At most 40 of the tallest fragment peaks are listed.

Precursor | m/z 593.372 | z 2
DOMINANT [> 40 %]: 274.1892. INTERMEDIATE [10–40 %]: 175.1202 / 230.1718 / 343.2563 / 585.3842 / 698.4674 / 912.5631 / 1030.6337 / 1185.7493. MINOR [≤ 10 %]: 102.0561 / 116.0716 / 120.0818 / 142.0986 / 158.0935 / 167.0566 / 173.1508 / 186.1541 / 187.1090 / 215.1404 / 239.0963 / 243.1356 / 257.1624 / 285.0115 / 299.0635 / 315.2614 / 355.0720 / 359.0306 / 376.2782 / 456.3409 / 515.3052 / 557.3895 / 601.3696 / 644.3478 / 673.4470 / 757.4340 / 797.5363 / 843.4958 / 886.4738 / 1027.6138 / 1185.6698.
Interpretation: (tmt)-IIELVDVR (high)
Modified residues: a TMT 6/10/11-plex tag on the N-terminus
Formula: C51[13C]4H97N12[15N]O15
Matched intensity: 78%
Protein: peptidylprolyl isomerase (H16_A1514, Q0KBH5)
Observed mass: 1184.729 Da
Order taken from the database: none
What each peak is:
102.0561  immonium E
158.0935  y1-17
175.1202  y1
215.1404  int(IE-28)
230.1718  whole tag
243.1356  int(IE)
257.1624  y2-17
274.1892  y2
315.2614  a1
343.2563  b1
456.3409  b2
557.3895  a3
585.3842  b3
601.3696  y5
698.4674  b4
797.5363  b5
843.4958  y7
912.5631  b6
1185.7493  parent

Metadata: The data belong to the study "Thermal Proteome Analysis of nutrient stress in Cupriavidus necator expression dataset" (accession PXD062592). Sample species: Cupriavidus necator H16. The peptides come from proteins digested with trypsin. Source instrument: Q Exactive. Multiply charged fragments may be listed at their singly charged m/z, since the data were charge-deconvoluted.